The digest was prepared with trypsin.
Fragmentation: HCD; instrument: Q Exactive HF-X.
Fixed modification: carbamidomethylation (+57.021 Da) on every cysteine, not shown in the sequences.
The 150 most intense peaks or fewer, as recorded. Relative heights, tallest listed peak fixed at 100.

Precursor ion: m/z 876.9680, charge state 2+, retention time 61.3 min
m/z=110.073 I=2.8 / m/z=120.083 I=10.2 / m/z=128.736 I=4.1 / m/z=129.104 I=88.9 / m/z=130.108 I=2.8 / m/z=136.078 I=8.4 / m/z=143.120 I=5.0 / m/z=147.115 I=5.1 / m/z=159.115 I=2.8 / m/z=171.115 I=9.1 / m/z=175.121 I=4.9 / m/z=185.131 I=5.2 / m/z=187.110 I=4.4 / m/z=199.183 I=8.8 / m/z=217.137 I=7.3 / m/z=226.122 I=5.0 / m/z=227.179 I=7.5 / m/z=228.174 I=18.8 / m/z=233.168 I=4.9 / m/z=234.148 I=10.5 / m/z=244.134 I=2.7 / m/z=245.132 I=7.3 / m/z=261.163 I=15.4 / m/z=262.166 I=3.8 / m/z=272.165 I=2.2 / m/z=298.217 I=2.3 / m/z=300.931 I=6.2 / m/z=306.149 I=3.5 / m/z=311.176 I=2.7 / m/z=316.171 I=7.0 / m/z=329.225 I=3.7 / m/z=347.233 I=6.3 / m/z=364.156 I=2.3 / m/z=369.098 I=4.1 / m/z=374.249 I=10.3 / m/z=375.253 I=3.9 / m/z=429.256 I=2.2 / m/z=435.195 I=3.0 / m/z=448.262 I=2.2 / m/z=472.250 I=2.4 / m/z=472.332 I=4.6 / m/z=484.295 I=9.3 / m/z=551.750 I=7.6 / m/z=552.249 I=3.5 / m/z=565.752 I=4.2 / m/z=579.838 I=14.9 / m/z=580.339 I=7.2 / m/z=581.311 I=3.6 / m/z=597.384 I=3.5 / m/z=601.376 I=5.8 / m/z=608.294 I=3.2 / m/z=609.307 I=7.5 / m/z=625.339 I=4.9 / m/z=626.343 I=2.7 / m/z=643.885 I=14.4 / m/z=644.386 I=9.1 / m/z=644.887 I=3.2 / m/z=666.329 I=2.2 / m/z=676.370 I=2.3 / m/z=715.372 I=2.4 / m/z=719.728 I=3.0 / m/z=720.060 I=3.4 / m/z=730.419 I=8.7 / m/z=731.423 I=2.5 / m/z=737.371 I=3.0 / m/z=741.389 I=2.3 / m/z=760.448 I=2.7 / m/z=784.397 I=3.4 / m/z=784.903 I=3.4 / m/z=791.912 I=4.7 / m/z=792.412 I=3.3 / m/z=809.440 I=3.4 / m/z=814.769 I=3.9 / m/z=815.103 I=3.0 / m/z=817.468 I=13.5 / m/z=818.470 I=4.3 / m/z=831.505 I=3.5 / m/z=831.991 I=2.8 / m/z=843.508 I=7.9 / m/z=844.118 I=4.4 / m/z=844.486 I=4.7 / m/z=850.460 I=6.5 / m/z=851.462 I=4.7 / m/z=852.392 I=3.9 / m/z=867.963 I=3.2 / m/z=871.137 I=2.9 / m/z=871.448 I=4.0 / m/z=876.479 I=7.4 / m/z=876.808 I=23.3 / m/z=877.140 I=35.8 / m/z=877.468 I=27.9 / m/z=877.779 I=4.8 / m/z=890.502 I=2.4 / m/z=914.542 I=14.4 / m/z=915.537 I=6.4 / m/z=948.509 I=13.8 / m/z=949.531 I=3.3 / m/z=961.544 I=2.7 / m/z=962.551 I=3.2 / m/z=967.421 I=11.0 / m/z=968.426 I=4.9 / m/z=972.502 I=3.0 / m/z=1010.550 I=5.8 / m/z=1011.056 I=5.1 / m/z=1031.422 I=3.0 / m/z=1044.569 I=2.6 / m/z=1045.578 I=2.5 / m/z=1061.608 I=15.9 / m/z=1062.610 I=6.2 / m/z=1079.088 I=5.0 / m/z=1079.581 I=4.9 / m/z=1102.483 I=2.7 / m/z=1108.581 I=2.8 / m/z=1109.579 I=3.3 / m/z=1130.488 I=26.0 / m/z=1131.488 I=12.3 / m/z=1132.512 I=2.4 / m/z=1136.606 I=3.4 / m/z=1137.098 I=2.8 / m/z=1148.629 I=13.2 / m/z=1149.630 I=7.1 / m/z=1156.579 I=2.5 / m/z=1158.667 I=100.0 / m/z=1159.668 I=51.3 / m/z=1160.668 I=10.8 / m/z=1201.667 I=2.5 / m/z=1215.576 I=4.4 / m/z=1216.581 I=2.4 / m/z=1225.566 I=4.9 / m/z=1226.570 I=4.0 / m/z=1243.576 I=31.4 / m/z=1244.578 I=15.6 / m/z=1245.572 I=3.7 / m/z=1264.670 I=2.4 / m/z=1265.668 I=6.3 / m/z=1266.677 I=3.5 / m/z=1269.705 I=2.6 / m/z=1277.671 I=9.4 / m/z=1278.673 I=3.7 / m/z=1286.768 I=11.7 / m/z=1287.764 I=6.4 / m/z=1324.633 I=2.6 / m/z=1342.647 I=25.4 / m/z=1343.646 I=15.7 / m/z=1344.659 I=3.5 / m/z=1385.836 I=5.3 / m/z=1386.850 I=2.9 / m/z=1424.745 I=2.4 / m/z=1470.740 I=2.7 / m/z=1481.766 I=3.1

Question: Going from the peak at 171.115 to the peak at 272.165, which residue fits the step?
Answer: The observed gap, 101.050, agrees with the residue mass of threonine (T), 101.048.

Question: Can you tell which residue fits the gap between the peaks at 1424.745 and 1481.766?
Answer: The two peaks differ by 57.021; this matches glycine (G), residue mass 57.021.

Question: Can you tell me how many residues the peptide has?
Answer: Its length is 16 residues.

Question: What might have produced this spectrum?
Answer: VATGFESLMGYLHLSK - confident, 99%

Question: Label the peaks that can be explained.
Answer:
  110.07 Imm-H
  120.08 Imm-F
  129.10 y1-H2O
  130.11 y1-H2O 13C
  136.08 Imm-Y
  143.12 a2
  147.12 y1
  171.12 b2
  234.15 y2
  272.17 b3
  311.18 b4-H2O
  329.23 y3-H2O
  347.23 y3
  484.30 y4
  597.38 y5
  741.39 y13²⁺
  760.45 y6
  791.91 y14²⁺
  792.41 y14²⁺ 13C
  817.47 y7
  818.47 y7 13C
  867.96 precursor-H2O²⁺
  948.51 y8
  1044.57 y9-NH3
  1045.58 y9-NH3 13C
  1148.63 y10
  1149.63 y10 13C
  1277.67 y11
  1278.67 y11 13C
  1424.75 y12
  1481.77 y13
Probably co-isolated: VSGLDHGADDYIVKPFAIEELLAR, 3+, precursor 876.81. Ions: y1 175.12, b2 187.11, b3 244.13, b5 472.25, y4 472.33, y5 601.38, b6 609.31, b7 666.33, y6 730.42, b8 737.37, y7 843.51, b9 852.39, y8 914.54, b10 967.42, y9 1061.61, b11 1130.49, y10 1158.67, b12 1243.58, y11 1286.77, b13 1342.65, y12 1385.84, b14 1470.74